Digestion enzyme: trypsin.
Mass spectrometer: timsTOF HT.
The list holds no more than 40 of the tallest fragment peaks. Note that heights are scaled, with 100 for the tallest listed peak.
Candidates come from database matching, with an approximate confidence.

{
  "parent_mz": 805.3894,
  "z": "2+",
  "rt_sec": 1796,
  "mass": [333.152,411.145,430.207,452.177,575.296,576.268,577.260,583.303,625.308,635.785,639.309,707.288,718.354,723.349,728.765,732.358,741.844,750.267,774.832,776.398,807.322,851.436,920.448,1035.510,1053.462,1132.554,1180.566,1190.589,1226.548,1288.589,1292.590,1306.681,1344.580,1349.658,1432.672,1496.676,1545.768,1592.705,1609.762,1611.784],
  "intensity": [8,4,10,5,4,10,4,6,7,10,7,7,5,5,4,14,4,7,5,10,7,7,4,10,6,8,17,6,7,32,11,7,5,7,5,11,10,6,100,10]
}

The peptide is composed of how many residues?
Residues: 15.

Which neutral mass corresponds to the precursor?
1608.764 Da = 2 × (m/z − 1.00728).

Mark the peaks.
333.152 y2
430.207 y3
920.448 y8
1035.510 y9
1349.658 y13
1496.676 y14
575.296 b6
1180.566 b12
639.309 b13^2+
732.358 b14^2+
723.349 b14-H2O^2+
1609.762 p

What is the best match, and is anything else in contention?
1. IM(ox)GGSLDAKGSFPWQ, high

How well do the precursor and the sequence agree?
We calculate m/z 805.3876, so the error is +2.2 ppm.

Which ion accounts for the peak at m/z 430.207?
The ion observed at m/z 430.207 is y3. It represents the last 3 residues (PWQ), charge 1+.

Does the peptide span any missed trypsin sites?
The missed-cleavage count is 1, with no cut after K9.